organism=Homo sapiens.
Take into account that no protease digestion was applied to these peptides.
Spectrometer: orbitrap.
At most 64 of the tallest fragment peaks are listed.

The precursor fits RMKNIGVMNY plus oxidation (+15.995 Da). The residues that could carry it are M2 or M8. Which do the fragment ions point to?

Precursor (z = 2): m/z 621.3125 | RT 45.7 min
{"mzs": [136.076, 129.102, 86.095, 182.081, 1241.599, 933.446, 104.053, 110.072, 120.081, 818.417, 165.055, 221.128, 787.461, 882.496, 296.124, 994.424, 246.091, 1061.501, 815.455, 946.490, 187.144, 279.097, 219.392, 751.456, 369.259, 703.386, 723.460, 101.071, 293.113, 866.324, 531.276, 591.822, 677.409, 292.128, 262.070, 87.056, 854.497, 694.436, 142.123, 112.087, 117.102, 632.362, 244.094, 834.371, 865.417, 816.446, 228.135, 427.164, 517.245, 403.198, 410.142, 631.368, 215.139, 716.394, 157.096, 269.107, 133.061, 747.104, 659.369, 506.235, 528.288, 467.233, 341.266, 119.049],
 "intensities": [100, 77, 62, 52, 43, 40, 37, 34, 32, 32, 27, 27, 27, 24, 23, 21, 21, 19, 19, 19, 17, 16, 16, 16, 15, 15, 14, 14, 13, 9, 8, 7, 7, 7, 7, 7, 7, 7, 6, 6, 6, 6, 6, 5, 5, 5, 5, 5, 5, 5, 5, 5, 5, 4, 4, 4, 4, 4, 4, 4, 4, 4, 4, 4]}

Checked against y3 at 427.164, b6 at 716.394 and b7 at 815.455: M2 fits, no fit for M8. Site: M2. Peptide: RM[Oxidation]KNIGVMNY.

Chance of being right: 99%
Interpreted peaks: 182.081 -> y1, 296.124 -> y2, 427.164 -> y3, 659.369 -> b5, 716.394 -> b6, 815.455 -> b7, 946.490 -> b8, 279.097 -> y2-NH3, 410.142 -> y3-NH3, 751.456 -> b7-CH4SO, 882.496 -> b8-CH4SO, 631.368 -> a5, 787.461 -> a7, 86.095 -> L/I immonium, 87.056 -> N immonium, 104.053 -> M immonium, 112.087 -> R-NH3 immonium, 136.076 -> Y immonium